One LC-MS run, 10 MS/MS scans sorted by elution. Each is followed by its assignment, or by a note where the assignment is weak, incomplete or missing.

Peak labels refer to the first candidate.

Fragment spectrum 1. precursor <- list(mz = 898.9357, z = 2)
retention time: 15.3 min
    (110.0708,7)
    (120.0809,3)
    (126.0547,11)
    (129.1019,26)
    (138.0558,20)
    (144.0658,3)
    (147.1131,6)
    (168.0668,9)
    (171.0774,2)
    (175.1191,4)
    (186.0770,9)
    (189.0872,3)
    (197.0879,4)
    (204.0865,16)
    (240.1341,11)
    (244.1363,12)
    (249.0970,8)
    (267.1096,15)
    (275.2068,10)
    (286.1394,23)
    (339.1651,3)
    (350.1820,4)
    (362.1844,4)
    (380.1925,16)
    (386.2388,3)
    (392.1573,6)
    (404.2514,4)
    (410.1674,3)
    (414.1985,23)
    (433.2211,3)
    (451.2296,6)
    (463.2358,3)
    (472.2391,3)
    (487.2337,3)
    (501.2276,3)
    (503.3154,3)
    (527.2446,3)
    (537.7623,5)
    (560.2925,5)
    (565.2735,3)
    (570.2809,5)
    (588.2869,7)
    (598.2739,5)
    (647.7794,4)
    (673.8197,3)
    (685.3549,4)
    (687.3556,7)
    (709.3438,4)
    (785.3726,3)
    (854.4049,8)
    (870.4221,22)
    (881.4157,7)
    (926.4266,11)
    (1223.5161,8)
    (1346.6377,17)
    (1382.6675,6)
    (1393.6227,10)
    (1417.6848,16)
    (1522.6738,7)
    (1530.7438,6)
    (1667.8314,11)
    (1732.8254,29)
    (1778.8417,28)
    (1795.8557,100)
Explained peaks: no assignments
Peptide call: no peptide assigned

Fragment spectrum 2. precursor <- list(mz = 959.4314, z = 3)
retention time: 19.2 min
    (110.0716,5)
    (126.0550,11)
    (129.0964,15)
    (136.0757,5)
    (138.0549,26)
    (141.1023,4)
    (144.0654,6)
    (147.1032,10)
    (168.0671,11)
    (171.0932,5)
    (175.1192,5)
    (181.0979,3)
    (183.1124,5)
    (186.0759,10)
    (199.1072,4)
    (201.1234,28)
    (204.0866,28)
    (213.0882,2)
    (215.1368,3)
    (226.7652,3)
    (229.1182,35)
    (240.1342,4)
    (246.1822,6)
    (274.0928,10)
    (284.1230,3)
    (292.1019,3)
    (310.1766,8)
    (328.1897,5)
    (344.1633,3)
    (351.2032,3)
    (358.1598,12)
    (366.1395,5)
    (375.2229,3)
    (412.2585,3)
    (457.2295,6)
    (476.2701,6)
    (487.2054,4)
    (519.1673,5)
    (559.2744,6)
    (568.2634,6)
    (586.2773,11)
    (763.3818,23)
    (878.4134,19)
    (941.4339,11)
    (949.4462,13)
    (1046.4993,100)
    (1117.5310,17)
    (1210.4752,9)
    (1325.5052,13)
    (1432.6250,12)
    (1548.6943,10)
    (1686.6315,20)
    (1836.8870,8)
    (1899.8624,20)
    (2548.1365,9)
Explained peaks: 246.18 [y2+], 375.22 [y3+], 476.27 [y4+], 763.38 [y7+], 878.41 [y8+], 949.45 [y9+], 1046.50 [y10+], 1117.53 [y11+], 559.27 [y11++], 1548.69 [y16+], 229.12 [b2+], 328.19 [b3+], 457.23 [b4+], 586.28 [b5+], 310.18 [b3-H2O+], 568.26 [b5-H2O+], 201.12 [a2+], 240.13 [int. APA], 284.12 [int. DAP], 358.16 [int. VEE], 487.21 [int. EEVE]
Peptide call: EVVEEVEKEQEN(deam)GSGDAPAN(deam)GTETEVK (prob. 70%) / EVVEEVEKEQENGSGDAPAN(deam)GTETEVK picked at isotope +1 (prob. 5%) / EVVEEVEKEQ(deam)ENGSGDAPAN(deam)GTETEVK (prob. 5%) / other (prob. 20%)

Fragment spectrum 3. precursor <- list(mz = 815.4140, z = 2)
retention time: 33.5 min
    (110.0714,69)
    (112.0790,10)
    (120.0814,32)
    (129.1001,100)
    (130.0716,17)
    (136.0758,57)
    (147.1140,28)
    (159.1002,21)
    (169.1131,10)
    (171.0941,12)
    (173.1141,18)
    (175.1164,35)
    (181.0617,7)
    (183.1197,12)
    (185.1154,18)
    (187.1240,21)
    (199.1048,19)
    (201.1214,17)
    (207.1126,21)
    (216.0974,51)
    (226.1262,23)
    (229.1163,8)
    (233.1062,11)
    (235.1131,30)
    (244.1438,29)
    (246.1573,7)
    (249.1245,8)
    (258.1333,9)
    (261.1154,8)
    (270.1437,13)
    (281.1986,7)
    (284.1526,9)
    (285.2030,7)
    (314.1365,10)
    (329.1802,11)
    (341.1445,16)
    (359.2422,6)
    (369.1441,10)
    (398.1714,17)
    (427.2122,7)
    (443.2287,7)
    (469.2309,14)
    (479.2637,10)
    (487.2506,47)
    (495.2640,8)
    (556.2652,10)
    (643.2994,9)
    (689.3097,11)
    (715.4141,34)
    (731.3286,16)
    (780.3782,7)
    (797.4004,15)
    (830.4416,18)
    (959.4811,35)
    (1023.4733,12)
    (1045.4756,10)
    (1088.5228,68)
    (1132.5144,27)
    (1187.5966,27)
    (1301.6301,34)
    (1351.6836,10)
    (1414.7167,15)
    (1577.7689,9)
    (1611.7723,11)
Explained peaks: 175.12 [y1+], 246.16 [y2+], 359.24 [y3+], 715.41 [y7+], 830.44 [y8+], 959.48 [y9+], 1088.52 [y10+], 1187.60 [y11+], 1301.63 [y12+], 1414.72 [y13+], 216.10 [b2+], 329.18 [b3+], 443.23 [b4+]
Peptide call: SQLNVEEN(deam)GAVEIAR (prob. 99%)
Theoretical neutral mass: 1628.8006 Da
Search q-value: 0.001
Order not fixed by the main ion series: S1-Q2, G9-E12

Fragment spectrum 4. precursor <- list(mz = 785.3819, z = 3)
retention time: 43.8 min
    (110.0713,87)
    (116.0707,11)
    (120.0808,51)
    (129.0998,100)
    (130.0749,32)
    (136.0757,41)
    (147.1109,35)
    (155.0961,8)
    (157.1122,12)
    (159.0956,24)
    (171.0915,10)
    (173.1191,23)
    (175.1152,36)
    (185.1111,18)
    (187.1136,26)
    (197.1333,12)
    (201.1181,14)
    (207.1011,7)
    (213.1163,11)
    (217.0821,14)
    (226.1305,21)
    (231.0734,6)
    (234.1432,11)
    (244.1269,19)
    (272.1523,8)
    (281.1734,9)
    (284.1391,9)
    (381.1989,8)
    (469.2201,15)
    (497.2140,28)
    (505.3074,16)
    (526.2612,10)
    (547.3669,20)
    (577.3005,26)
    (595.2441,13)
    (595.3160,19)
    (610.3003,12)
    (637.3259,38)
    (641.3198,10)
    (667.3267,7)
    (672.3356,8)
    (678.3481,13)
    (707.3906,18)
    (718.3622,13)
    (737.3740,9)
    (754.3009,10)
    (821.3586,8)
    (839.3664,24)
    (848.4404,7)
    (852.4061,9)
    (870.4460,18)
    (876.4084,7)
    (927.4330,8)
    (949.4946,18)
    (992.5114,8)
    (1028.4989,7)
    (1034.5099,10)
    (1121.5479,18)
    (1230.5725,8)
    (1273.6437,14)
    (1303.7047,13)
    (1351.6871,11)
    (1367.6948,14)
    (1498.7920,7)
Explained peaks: 147.11 [y1+], 577.30 [y5+], 678.35 [y6+], 848.44 [y8+], 949.49 [y9+], 110.07 [imm(H)], 120.08 [imm(F)]
Peptide call: RDAVHNPIC(mmts)DHVTAVTPEGFK picked at isotope +2 (prob. 50%) / other (prob. 50%)

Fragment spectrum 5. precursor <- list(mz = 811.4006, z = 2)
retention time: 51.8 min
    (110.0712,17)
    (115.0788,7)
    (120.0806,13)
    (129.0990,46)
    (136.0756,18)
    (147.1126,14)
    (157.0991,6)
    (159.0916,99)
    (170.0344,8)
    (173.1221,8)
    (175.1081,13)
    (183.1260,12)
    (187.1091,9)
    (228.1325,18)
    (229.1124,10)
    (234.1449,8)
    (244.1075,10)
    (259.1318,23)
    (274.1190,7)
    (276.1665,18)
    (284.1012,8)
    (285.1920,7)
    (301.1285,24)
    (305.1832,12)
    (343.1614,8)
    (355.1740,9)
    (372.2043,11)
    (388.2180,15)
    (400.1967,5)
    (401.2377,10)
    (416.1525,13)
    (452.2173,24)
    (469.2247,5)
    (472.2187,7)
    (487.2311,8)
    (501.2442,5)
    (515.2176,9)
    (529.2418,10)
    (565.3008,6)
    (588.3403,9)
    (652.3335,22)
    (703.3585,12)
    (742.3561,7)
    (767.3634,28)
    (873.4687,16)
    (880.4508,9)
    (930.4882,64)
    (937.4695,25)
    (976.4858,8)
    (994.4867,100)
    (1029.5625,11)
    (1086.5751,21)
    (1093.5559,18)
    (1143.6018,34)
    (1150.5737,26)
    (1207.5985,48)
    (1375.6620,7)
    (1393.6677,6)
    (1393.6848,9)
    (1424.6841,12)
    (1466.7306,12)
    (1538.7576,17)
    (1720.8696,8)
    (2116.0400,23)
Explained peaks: 147.11 [y1+], 234.14 [y2+], 305.18 [y3+], 452.22 [y4+], 565.30 [y5+], 652.33 [y6+], 767.36 [y7+], 880.45 [y8+], 937.47 [y9+], 994.49 [y10+], 1093.56 [y11+], 1150.57 [y12+], 1207.60 [y13+], 1393.68 [y14+], 472.22 [b4+], 529.24 [b5+], 742.36 [b8+], 388.22 [y4-CH4SO+], 703.36 [y7-CH4SO+], 873.47 [y9-CH4SO+], 930.49 [y10-CH4SO+], 976.49 [y10-H2O+], 1029.56 [y11-CH4SO+], 1086.58 [y12-CH4SO+], 1143.60 [y13-CH4SO+], 1375.66 [y14-H2O+], 501.24 [a5+], 157.10 [int. GV], 228.13 [int. GGI], 244.11 [int. WG], 301.13 [int. WGG], 343.16 [int. GGID], 400.20 [int. WGGV], 159.09 [imm(W)]
Peptide call: IN(deam)WGGVGGIDSIM(ox)ASK (prob. 95%)
Theoretical neutral mass: 1620.7818 Da
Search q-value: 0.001
Order not fixed by the main ion series: I1-N2

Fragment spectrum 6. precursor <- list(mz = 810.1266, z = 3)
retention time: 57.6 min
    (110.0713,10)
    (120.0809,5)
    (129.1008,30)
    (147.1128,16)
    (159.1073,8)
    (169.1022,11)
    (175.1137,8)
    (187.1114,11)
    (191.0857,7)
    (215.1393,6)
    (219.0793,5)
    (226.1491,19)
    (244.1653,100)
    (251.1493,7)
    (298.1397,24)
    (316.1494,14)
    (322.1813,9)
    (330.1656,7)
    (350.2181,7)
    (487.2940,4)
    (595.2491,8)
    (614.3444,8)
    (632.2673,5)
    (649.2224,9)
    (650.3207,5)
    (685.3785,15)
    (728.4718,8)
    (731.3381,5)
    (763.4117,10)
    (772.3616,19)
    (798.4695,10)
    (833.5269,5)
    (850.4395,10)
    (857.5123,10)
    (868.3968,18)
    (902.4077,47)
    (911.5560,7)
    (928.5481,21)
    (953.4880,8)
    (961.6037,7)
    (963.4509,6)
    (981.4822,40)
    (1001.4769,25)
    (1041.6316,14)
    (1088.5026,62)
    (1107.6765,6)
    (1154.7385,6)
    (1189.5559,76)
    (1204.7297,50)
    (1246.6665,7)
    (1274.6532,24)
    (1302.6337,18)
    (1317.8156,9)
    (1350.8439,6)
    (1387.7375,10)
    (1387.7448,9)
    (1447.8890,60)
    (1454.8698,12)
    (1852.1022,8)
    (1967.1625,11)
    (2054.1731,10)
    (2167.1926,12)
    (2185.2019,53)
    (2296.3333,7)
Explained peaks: 147.11 [y1+], 244.17 [y2+], 487.29 [y4+], 728.47 [y6+], 857.51 [y7+], 928.55 [y8+], 1041.63 [y9+], 1350.84 [y12+], 1447.89 [y13+], 219.08 [b2+], 632.27 [b6+], 731.34 [b7+], 868.40 [b8+], 981.48 [b9+], 1274.65 [b12+], 1387.74 [b13+], 2185.20 [b20+], 129.10 [y1-H2O+], 2167.19 [b20-H2O+], 191.09 [a2+], 953.49 [a9+], 1246.67 [a12+], 251.15 [int. HL], 350.22 [int. LVH], 110.07 [imm(H)]
Peptide call: MSN(deam)GQLVHLPPVILAELKKDPK (prob. 85%) / MSNGQ(deam)LVHLPPVILAELKKDPK (prob. 10%)
Theoretical neutral mass: 2427.3560 Da
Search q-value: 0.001
Order not fixed by the main ion series: M1-S2, N3-L6, P11-V12, L17-K18, K19-D20

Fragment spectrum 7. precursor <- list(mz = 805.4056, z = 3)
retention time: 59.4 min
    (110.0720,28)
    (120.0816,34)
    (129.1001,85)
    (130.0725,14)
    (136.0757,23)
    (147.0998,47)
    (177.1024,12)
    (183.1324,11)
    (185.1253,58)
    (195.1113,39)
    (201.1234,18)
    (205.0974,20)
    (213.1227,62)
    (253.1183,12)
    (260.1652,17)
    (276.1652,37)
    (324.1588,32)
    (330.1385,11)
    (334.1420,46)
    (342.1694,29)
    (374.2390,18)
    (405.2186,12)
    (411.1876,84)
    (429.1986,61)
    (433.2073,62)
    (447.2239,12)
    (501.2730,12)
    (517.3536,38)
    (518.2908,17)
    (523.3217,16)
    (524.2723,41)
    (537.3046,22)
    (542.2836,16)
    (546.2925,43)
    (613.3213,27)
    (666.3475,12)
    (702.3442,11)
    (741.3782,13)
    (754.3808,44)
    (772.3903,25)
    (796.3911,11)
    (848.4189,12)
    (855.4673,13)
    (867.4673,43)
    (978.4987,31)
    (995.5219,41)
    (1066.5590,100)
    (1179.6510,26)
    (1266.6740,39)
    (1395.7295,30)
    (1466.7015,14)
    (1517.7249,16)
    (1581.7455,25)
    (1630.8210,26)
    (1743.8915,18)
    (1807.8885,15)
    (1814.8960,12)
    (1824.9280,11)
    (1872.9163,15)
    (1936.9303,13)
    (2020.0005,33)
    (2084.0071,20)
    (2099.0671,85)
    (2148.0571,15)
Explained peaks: 1466.70 [y12+], 1581.75 [y13+], 1807.89 [y15+], 1936.93 [y16+], 2084.01 [y17+], 201.12 [b2+], 1517.72 [y13-CH4SO+], 1743.89 [y15-CH4SO+], 2020.00 [y17-CH4SO+], 2148.06 [y18-CH4SO+], 120.08 [imm(F)]
Peptide call: SIQFELIDISQDSSLREEM(ox)R picked at isotope +2 (prob. 40%) / other (prob. 60%)

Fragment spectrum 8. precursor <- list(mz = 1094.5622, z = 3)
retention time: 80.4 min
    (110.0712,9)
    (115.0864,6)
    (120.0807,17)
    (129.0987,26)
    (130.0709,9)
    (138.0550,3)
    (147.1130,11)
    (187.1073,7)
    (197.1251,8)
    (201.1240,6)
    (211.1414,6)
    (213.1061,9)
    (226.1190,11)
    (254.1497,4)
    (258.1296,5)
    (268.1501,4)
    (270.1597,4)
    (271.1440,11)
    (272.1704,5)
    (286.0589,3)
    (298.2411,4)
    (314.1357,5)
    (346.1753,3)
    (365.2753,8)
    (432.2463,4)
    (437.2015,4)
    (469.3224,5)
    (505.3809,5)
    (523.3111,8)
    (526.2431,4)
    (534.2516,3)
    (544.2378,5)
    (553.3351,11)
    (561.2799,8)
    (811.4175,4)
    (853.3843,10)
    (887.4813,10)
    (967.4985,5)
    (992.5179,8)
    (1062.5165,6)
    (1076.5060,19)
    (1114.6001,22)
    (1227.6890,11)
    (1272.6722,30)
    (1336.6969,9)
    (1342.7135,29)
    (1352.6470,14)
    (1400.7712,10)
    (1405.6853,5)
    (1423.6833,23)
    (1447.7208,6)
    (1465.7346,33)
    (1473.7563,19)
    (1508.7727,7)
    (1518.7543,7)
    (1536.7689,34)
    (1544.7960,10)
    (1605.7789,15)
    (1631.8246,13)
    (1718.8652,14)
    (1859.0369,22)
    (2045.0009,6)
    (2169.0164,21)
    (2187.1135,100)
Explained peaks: 147.11 [y1+], 432.25 [y4+], 561.28 [y5+], 887.48 [y8+], 1114.60 [y10+], 1227.69 [y11+], 1342.71 [y12+], 1473.76 [y13+], 1544.80 [y14+], 1631.82 [y15+], 211.14 [b2+], 1336.70 [b12+], 1465.73 [b13+], 1536.77 [b14+], 1447.72 [b13-H2O+], 1518.75 [b14-H2O+], 1718.87 [b16-H2O+], 1508.77 [a14+]
Peptide call: LPSVQDRPVSQEEALSAMN(deam)LNLNVLEDAVK picked at isotope +1 (prob. 90%)
Theoretical neutral mass: 3279.6657 Da
Order not fixed by the main ion series: L1-P2, S3-E12, N21-L22, N23-L25, D27-V29

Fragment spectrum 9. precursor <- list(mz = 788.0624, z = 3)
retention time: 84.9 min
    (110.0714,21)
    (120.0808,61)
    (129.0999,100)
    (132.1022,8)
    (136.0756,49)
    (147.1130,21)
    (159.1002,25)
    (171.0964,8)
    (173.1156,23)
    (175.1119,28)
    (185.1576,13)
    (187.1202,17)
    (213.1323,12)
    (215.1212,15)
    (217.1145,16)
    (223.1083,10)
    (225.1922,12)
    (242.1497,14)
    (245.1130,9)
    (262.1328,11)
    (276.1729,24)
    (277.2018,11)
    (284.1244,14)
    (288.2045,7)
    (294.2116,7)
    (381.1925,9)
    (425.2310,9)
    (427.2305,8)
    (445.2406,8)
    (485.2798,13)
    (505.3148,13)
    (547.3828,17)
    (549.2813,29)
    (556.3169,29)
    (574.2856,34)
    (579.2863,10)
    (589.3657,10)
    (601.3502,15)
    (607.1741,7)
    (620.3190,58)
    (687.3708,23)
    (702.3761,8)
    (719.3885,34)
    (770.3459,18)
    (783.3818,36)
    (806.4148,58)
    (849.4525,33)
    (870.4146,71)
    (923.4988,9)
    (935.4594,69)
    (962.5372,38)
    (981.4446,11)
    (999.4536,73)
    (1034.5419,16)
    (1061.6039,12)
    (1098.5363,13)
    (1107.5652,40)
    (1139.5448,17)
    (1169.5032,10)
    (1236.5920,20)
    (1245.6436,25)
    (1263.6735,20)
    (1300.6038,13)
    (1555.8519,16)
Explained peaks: 288.20 [y2+], 549.28 [y4+], 620.32 [y5+], 783.38 [y6+], 870.41 [y7+], 999.45 [y8+], 1098.54 [y9+], 1300.60 [y11+], 1107.57 [y19++], 276.17 [b2+], 849.45 [b7+], 425.23 [b7++], 962.54 [b8+], 1061.60 [b9+], 1263.67 [b11+], 719.39 [y6-CH4SO+], 806.41 [y7-CH4SO+], 935.46 [y8-CH4SO+], 981.44 [y8-H2O+], 1236.59 [y11-CH4SO+], 1245.64 [b11-H2O+], 574.29 [int. PFTVE], 687.37 [int. PFTVEI], 120.08 [imm(F)], 136.08 [imm(Y)]
Peptide call: FKPFTVEIVDSVESYANM(ox)LR picked at isotope +1 (prob. 99%)
Theoretical neutral mass: 2360.1722 Da
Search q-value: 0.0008
Order not fixed by the main ion series: P3-E7, D10-S11, N17-M18, L19-R20

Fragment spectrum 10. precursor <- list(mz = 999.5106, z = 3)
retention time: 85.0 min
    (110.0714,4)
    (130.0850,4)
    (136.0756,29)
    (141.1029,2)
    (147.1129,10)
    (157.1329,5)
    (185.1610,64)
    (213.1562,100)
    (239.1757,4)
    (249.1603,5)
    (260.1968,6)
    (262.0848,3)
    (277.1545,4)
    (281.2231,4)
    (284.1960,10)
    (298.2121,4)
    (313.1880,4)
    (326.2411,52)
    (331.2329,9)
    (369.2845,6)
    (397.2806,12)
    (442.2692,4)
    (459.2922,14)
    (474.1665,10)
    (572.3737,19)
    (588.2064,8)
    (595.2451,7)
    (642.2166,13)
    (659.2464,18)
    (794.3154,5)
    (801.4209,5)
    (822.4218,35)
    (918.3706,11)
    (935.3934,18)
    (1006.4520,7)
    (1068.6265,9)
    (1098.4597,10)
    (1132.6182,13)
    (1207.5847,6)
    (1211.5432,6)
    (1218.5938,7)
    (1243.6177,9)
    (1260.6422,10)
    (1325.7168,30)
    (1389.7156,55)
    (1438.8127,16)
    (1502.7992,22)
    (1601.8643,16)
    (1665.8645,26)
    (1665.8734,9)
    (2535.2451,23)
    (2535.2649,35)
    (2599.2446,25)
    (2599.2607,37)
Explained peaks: 147.11 [y1+], 260.20 [y2+], 331.23 [y3+], 459.29 [y4+], 572.37 [y5+], 1132.62 [y9+], 1389.72 [y12+], 1502.80 [y13+], 1665.86 [y14+], 213.16 [b2+], 326.24 [b3+], 397.28 [b4+], 130.09 [y1-NH3+], 442.27 [y4-NH3+], 1325.72 [y12-CH4SO+], 1438.81 [y13-CH4SO+], 1601.86 [y14-CH4SO+], 369.28 [a4+], 249.16 [int. YL-CO], 262.08 [int. NM(ox)], 277.15 [int. YL], 284.20 [int. VLA], 313.19 [int. IQA], 474.17 [int. PDNM(ox)], 588.21 [int. PDNM(ox)N], 659.25 [int. PDNM(ox)NA], 110.07 [imm(H)], 136.08 [imm(Y)]
Peptide call: LVLAPDNM(ox)NAYLYLGAEYM(ox)HIIQALK (prob. 70%) / LVLAP(ox)DNMNAYLYLGAEYM(ox)HIIQALK (prob. 5%) / other (prob. 25%)

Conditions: The sample comes from Acipenser baerii. The sample: material: seminal plasma; treatment: LH-RH injection. The protease here was trypsin. These spectra were measured on Orbitrap Exploris 480.